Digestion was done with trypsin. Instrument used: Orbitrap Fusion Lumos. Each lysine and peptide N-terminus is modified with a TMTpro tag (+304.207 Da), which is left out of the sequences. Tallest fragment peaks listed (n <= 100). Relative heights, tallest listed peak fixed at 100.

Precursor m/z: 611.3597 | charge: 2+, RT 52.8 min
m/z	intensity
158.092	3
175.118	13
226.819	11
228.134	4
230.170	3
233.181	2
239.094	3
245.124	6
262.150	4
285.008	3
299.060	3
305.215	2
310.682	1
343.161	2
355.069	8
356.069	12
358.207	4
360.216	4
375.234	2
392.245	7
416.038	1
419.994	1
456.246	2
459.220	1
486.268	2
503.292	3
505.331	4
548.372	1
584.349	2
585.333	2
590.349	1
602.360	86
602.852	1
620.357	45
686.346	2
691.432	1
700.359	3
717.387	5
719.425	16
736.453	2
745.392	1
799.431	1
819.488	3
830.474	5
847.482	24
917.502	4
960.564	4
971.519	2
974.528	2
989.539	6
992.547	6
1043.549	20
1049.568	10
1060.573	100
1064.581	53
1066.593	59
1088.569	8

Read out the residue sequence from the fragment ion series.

The precursor ion (m/z 611.3597, charge 2+) has a neutral mass of 1220.705 Da.

Start at 19.018 (water plus a proton) and follow the y series from the C-terminus:
y1 175.118: +156.100 = R
y2 262.150: +87.032 = S
y3 375.234: +113.084 = L/I
y4 503.292: +128.058 = Q
y5 602.360: +99.068 = V
y6 717.387: +115.027 = D
y7 830.474: +113.087 = L/I
What remains between the final y ion and the whole peptide (MH+)? 391.24 = S with the terminal +304.21

The b ladder begins at 1.007 (a proton) and is read from the N-terminus:
b1 392.245: +391.238 = S with the terminal +304.21
b2 505.331: +113.086 = L/I
b3 620.357: +115.026 = D
b4 719.425: +99.068 = V
b5 847.482: +128.057 = Q
b6 960.564: +113.082 = L/I
Beyond the last b ion, up to the whole peptide (MH+, less water): 243.14 = a gap, perhaps R + S

The match is SIDVQISR (calculated mass 1220.705 Da). Note that the steps do not separate L from I.

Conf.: confident
Peak annotations:
602.36 → y5
620.36 → b3
847.48 → b5
719.43 → b4
175.12 → y1
392.25 → b1
245.12 → y2-17
717.39 → y6
830.47 → y7
505.33 → b2
262.15 → y2
228.13 → internal VQ
358.21 → y3-17
960.56 → b6
503.29 → y4
158.09 → y1-17
819.49 → a5
700.36 → y6-17
375.23 → y3
456.25 → internal IDVQ
486.27 → y4-17
584.35 → y5-18
305.22 → tag ion
585.33 → y5-17
343.16 → internal DVQ
691.43 → a4